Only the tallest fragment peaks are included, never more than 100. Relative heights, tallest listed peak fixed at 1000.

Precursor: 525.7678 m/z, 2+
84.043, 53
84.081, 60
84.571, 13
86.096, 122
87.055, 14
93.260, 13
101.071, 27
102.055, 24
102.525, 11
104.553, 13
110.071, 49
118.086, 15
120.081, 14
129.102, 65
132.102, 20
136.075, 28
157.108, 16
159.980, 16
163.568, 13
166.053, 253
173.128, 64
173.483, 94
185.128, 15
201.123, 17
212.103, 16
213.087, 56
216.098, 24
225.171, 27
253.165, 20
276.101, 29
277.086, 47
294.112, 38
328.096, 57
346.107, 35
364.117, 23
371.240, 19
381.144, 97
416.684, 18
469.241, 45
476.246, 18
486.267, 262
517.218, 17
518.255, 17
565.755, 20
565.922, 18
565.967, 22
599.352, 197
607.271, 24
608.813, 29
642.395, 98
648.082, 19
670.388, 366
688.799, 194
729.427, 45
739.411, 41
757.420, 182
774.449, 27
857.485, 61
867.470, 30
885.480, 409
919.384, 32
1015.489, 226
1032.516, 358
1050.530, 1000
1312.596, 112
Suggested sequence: RLTDLASQM(+15.99) [near certain]
Mods: oxidation on M9
Elemental formula: C42H75N13O16S
Calculated monoisotopic mass: 1049.5175 Da
Mass error: +3.3 ppm
Matched intensity: 65%
Bonds covered: 6 of 8
Residues whose order the peaks leave open: R1-T3
Interpreted peaks:
166.053 y1
294.112 y2
381.144 y3
371.240 b3
486.267 b4
599.352 b5
670.388 b6
757.420 b7
885.480 b8
102.055 y1-CH4SO
276.101 y2-H2O
277.086 y2-NH3
364.117 y3-NH3
253.165 b2-NH3
469.241 b4-NH3
739.411 b7-H2O
867.470 b8-H2O
642.395 a6
729.427 a7
857.485 a8
1050.530 precursor
84.043 imm. Q-NH3
86.096 imm. L/I
101.071 imm. Q

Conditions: Origin (species): Homo sapiens. Recorded for this sample: run type: fraction series; strain: SK-N-MC expressing HLA-A*02:01; material: cells; health: Ewing sarcoma; treatment: untreated; extract: HLA class I peptides (bb7.2 immunoprecipitation); fraction: 8. Protease digestion: not performed. Spectra from Orbitrap Fusion.